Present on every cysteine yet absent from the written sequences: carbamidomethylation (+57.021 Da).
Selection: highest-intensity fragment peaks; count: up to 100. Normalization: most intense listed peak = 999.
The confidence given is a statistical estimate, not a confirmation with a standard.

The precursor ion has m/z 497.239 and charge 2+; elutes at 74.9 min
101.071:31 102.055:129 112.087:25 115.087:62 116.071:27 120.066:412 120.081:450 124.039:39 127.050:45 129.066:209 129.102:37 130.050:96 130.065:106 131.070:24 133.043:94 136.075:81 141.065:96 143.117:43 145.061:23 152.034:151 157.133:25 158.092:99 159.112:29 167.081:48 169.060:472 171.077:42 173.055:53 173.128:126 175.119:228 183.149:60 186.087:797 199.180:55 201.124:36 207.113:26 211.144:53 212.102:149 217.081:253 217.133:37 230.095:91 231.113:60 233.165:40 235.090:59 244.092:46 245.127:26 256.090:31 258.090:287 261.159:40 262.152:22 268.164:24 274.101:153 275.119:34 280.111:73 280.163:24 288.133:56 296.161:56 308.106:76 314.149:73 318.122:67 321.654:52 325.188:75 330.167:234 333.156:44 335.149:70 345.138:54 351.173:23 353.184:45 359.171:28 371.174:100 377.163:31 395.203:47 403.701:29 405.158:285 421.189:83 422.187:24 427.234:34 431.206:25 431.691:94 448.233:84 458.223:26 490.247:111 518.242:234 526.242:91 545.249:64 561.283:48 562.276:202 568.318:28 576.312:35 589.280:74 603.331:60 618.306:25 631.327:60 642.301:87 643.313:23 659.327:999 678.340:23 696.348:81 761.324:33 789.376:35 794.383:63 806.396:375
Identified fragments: [(120.066, "y1 +T"), (235.090, "y2 +D"), (211.144, "b2 +IP"), (371.174, "b3 +C"), (518.242, "b4 +F"), (631.327, "b5 +L"), (102.055, "y1-H2O"), (217.081, "y2-H2O"), (274.101, "y3-H2O"), (345.138, "y4-H2O"), (458.223, "y5-H2O"), (183.149, "a2"), (490.247, "a4"), (603.331, "a5"), (120.081, "imm F"), (133.043, "imm C(cam)")]
Top candidate: IPCFLAGDT
Estimated confidence: high, 99%
Mods: only the fixed ones; Elemental formula: C44H68N10O14S; Calculated mass: 992.4637 Da; Share of listed intensity explained: 22%; Backbone bonds with an ion: 6 of 8; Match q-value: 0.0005; Measured neutral mass: 992.463 Da; Specificity: one end was not made by the enzyme

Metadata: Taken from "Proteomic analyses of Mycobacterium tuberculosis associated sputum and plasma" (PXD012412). The study covers Mycobacterium tuberculosis and Homo sapiens. Recorded for this sample: extract: FASP tryptic digest. The digest was prepared with trypsin. Acquisition details: instrument Q Exactive, fragmentation HCD.